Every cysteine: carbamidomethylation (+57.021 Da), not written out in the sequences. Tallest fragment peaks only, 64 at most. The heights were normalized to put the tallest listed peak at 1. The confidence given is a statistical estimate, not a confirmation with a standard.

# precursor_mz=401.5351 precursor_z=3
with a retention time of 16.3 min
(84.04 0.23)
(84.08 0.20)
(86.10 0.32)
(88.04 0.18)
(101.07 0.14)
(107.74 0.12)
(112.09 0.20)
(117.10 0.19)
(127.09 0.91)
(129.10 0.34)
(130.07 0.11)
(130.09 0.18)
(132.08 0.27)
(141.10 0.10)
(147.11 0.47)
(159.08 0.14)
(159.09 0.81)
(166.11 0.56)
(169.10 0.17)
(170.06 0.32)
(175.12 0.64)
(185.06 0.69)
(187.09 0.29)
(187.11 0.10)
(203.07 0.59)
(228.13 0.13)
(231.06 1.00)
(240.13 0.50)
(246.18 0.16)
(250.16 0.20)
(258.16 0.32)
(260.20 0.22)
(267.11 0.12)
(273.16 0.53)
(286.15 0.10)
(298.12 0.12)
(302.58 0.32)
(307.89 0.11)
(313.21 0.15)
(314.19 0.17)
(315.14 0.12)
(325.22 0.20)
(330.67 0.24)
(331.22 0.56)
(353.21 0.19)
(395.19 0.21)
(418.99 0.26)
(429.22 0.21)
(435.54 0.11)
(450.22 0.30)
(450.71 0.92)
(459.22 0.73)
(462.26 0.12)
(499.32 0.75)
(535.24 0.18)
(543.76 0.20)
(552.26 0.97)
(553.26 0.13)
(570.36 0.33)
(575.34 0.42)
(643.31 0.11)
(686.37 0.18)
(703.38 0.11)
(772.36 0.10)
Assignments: 175.12: y1 +R; 331.22: y2 +R; 166.11: y2++; 273.16: y4++ +VD; 330.67: y5++ +D; 395.19: y6++ +E; 459.22: y7++ +Q; 552.26: y8++ +W; 286.15: b2 +VW; 313.21: y2-H2O; 314.19: y2-NH3; 429.22: y3-NH3; 643.31: y5-NH3; 772.36: y6-NH3; 450.22: y7-H2O++; 450.71: y7-NH3++; 258.16: a2; 84.04: Imm-E-H2O; 88.04: Imm-D; 101.07: Imm-Q; 112.09: Imm-R-NH3; 159.09: Imm-W
Best hit: VWQEDVDRR (99%)
Calculated monoisotopic mass: 1201.5840 Da
Mass error: -0.4 ppm
Intensity explained: 42%
Bonds covered: 7 of 8
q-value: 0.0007
Protein's organism: Aspergillus brasiliensis
Order taken from the database: V6-D7

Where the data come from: Source organism: Aspergillus brasiliensis CBS 101740. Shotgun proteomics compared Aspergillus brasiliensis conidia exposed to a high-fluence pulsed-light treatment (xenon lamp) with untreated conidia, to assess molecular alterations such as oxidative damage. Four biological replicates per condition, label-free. Experimental condition: strain: CBS 101740; material: conidia; treatment: untreated control; dose: 0 J/cm2. Digestion enzyme: trypsin. Mass spectrometer: Q Exactive HF.